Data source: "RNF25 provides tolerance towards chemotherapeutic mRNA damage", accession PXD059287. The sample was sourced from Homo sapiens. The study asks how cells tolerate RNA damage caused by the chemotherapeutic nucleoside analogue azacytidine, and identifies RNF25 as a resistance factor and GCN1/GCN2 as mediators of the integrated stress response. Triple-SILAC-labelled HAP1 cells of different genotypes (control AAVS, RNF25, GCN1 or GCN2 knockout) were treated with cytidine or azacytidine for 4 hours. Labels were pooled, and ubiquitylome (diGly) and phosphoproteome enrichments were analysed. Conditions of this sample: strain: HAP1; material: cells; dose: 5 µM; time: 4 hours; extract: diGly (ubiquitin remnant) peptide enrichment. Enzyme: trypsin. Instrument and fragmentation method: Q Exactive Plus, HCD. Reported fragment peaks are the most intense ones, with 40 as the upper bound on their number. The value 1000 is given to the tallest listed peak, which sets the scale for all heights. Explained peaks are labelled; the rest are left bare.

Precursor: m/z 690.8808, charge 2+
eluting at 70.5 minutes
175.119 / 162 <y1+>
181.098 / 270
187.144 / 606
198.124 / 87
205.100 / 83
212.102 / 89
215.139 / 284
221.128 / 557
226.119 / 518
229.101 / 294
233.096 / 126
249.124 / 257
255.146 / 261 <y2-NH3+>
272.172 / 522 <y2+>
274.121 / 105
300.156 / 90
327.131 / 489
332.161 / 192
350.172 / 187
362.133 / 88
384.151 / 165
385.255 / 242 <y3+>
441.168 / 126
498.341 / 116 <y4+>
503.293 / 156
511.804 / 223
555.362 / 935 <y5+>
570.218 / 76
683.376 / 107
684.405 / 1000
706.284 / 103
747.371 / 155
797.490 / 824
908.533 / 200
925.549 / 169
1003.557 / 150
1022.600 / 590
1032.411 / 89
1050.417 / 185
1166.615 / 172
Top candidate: PDGSLDIQGILPR
ID confidence: 75%
Other candidates: something else [25%]